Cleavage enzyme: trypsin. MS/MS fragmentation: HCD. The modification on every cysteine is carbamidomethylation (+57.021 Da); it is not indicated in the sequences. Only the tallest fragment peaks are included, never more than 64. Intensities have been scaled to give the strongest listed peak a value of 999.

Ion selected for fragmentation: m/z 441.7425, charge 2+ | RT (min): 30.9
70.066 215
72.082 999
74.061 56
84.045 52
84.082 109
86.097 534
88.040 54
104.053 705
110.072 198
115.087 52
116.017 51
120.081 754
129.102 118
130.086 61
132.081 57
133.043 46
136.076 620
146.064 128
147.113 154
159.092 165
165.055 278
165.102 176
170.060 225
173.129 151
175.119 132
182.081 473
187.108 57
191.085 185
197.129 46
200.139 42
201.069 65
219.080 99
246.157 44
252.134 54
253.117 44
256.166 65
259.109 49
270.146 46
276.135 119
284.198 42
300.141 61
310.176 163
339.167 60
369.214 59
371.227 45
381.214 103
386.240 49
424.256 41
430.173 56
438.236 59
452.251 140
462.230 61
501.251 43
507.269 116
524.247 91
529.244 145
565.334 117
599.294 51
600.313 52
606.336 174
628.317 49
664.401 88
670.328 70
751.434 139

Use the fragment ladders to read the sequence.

Precursor: m/z 441.7425; charge: 2+; neutral mass: 881.470 Da.

In the y series, reading runs from the C-terminus and begins at water plus a proton (19.018):
y1 147.113: +128.095 = K
y2 310.176: +163.063 = Y
y3 381.214: +71.038 = A
y4 452.251: +71.037 = A
y5 565.334: +113.083 = L/I
y6 664.401: +99.067 = V
y7 751.434: +87.033 = S
How far from the last y ion to MH+? 131.04 = M

The match is the peptide MSVLAAYK. Its calculated mass is 881.468 Da. The ladders do not distinguish L from I.

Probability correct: 0.99
Assignments: imm V 72.082 | imm M 104.053 | imm Y 136.076 | imm L/I 86.097 | a2 191.085 | y2 310.176 | y1 147.113 | y4 452.251 | y7 751.434 | y1-H2O 129.102 | y5 565.334 | imm K-NH3 84.082 | y3 381.214 | b2 219.080 | y6 664.401 | b2-H2O 201.069 | internal-LAA 256.166 | y1-NH3 130.086 | b3-H2O 300.141 | internal-SV 187.108 | internal-SVLA 371.227 | internal-VLA 284.198